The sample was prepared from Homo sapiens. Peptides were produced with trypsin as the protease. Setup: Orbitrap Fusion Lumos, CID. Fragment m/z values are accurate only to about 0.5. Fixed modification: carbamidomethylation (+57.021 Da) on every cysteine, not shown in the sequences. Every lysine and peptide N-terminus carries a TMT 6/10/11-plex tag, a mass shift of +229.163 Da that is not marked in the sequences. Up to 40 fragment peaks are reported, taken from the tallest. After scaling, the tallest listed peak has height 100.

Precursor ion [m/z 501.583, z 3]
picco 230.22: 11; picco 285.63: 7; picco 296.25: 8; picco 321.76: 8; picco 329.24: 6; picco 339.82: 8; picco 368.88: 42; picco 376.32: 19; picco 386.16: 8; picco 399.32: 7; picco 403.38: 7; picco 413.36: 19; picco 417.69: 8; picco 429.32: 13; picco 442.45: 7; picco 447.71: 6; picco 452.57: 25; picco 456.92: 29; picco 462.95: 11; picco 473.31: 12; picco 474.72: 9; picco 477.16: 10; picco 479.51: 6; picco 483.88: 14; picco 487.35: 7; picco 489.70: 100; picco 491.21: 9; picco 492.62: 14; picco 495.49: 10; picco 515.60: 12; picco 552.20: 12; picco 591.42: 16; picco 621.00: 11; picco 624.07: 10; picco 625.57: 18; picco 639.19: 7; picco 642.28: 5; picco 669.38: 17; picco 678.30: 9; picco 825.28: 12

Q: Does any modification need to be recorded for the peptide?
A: Yes, report phosphorylation on S1.

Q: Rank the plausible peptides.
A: S(ph)QNWSSQK (prob. 0.98)

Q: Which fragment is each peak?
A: 296.25 y3++, 339.82 y4++, 368.88 a1, 376.32 y1, 413.36 b4++, 447.71 b5-H2O++, 456.92 b5++, 487.35 y2-NH3, 489.70 y6++, 491.21 b6-H2O++, 515.60 b7-H3PO4++, 591.42 y3, 639.19 b3, 678.30 y4, 825.28 b4